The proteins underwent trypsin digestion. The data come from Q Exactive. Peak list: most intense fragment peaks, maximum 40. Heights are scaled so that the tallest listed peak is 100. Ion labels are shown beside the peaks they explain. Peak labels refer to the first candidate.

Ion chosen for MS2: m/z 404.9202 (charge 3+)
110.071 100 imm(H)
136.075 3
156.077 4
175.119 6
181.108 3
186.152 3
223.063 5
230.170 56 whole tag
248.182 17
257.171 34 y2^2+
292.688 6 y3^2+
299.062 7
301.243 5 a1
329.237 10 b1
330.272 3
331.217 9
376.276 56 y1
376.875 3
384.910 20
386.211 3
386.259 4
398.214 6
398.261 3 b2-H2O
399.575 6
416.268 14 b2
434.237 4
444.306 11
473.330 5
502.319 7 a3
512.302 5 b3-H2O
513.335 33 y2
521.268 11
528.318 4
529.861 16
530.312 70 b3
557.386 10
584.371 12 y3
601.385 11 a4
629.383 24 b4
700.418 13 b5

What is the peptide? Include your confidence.
(+229.16)-VSNVAHK(+229.16), probability 0.99

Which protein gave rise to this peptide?
Thyroxine-binding globulin (SERPINA7, Q9TT36), residues 344 to 350.

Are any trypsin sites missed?
No missed sites.

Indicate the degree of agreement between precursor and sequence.
Taking 404.9203 as the calculated m/z, the error equals -0.4 ppm.